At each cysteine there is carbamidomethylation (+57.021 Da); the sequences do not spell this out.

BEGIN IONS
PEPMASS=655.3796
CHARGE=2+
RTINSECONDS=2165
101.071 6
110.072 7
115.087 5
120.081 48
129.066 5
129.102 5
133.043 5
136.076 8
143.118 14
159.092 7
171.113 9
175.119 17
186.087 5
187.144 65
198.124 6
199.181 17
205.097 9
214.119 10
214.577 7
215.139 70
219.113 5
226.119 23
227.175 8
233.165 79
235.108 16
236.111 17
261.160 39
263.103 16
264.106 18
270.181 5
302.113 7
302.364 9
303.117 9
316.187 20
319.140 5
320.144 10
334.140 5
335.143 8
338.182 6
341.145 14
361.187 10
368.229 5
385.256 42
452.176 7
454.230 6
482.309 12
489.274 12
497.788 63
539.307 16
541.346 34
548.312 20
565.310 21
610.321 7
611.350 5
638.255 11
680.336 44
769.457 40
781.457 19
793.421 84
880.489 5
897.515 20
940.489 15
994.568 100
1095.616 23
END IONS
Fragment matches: 175.12 = y1 +R, 385.26 = y3 +PL, 541.35 = y5 +GV, 769.46 = y7 +DL, 897.52 = y8 +Q, 994.57 = y9 +P, 497.79 = y9++, 1095.62 = y10 +T, 548.31 = y10++, 215.14 = b2 +TL, 316.19 = b3 +T, 368.23 = y3-NH3, 880.49 = y8-NH3, 489.27 = y9-NH3++, 539.31 = y10-H2O++, 187.14 = a2, 143.12 = int(LG-CO), 171.11 = int(LG), 198.12 = int(PQ-CO), 226.12 = int(PQ), 270.18 = int(LGV), 341.15 = int(PQD), 454.23 = int(PQDL), 610.32 = int(PQDLGV), 101.07 = Q immonium
Rank 1: TLTPQDLGVPLR (99%)
Mods: none; Intensity explained: 51%; Bonds covered: 7 of 11; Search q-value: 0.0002; Protein: DUF853 family protein (JBJ86_06620, A0AAN5PG68); Observed mass: 1308.745 Da; Specificity: one end was not made by the enzyme; Order not shown by the fragments: T1-L2, D6-L7, G8-V9, P10-L11

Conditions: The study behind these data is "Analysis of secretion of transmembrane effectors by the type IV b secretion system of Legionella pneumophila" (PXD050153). The material is from Legionella pneumophila. Proteins were cut into peptides with trypsin. Data were collected with HCD fragmentation on Q Exactive.